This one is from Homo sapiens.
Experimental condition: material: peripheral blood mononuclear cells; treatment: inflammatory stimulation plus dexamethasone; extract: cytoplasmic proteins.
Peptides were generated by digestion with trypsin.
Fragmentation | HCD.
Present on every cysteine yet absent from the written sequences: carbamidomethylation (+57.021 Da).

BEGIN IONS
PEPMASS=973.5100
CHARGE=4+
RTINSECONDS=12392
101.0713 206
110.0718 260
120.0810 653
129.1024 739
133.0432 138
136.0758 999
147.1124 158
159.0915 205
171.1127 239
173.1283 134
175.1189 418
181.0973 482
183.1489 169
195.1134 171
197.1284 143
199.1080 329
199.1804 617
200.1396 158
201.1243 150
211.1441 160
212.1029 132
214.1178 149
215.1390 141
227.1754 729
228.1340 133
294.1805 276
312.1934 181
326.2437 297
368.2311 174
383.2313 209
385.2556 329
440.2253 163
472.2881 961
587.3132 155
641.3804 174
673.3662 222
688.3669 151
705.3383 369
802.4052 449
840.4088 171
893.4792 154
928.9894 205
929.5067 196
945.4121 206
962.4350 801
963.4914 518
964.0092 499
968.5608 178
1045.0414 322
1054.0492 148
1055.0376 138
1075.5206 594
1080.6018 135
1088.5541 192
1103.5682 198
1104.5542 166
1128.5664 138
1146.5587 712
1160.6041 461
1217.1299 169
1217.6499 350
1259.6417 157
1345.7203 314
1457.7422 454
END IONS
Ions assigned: 175.1189 (y1), 385.2556 (y3), 472.2881 (y4), 587.3132 (y5), 688.3669 (y6), 802.4052 (y7), 962.4350 (y8), 1075.5206 (y9), 1146.5587 (y10), 1259.6417 (y11), 1457.7422 (y13), 227.1754 (b2), 326.2437 (b3), 641.3804 (b6), 1080.6018 (b10), 1345.7203 (b12), 673.3662 (b12++), 893.4792 (b16++), 928.9894 (b17++), 1054.0492 (b19++), 1103.5682 (b20++), 1160.6041 (b21++), 368.2311 (y3-NH3), 228.1340 (y4-NH3++), 945.4121 (y8-NH3), 1045.0414 (b19-H2O++), 199.1804 (a2), 171.1127 (internal PT-CO), 173.1283 (internal VT-CO), 181.0973 (internal PT-H2O), 183.1489 (internal PL-CO), 197.1284 (internal LT-H2O), 199.1080 (internal PT), 201.1243 (internal VT), 211.1441 (internal PL), 214.1178 (internal VN), 215.1390 (internal LT), 294.1805 (internal PLT-H2O), 312.1934 (internal PLT), 383.2313 (internal PTIA), 440.2253 (internal DPRA), 705.3383 (internal PRADHQ), 101.0713 (imm Q), 110.0718 (imm H), 133.0432 (imm C(cam)), 136.0758 (imm Y)
Plausible peptides:
1. LLVVTDPRADHQPLTEASYVNLPTIALCNTDSPLR with an M+1 precursor (confidence 0.90)
Elemental formula: C170H277N47O55S
Intensity explained: 75%
Backbone bonds with an ion: 21 of 34